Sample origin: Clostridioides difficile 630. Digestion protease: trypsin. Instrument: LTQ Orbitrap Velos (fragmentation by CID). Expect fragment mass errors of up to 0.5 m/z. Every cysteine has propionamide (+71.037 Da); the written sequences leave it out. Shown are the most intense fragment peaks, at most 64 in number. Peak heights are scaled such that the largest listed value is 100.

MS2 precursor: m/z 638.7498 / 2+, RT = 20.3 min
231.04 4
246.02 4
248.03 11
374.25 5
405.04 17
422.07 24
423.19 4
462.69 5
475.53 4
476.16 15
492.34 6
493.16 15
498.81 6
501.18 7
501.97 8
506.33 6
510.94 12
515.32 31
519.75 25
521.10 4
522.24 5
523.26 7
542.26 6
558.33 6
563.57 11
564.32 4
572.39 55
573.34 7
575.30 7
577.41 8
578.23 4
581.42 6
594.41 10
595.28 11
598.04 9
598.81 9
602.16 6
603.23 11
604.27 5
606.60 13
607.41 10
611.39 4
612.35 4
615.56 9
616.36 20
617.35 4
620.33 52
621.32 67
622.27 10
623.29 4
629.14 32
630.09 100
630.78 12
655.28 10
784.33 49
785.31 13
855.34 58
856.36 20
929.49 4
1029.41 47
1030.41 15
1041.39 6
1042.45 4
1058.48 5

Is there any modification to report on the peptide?
Yes, the peptide is modified: oxidation on M2.

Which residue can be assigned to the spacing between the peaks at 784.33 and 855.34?
Here the gap is 71.01, a match for alanine (A) with its residue mass of 71.04.

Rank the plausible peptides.
1. AM[Oxidation]EGHLEACND (secure)

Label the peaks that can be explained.
y2-NH3 at 231.04; y2 at 248.03; b4 or y3-NH3 at 405.04; y3 at 422.07; y3 13C at 423.19; y4-NH3 at 476.16; y4 at 493.16; b9^2+ at 515.32; b5 at 542.26; b10^2+ at 572.39; y10^2+ at 603.23; parent-H2O^2+ at 630.09; b6 at 655.28; b7 at 784.33; b7 13C at 785.31; b8 at 855.34; b8 13C at 856.36; y8 at 929.49; b9 at 1029.41; b9 13C at 1030.41; y9-NH3 at 1041.39; y9-NH3 13C at 1042.45; y9 at 1058.48

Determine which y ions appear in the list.
y2, y3, y4, y8, y9 and y10.

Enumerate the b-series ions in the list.
b5, b6, b7, b8, b9 and b10.

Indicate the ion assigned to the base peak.
m/z: 630.09 | Ion: parent-H2O^2+ | Description: the whole peptide after loss of water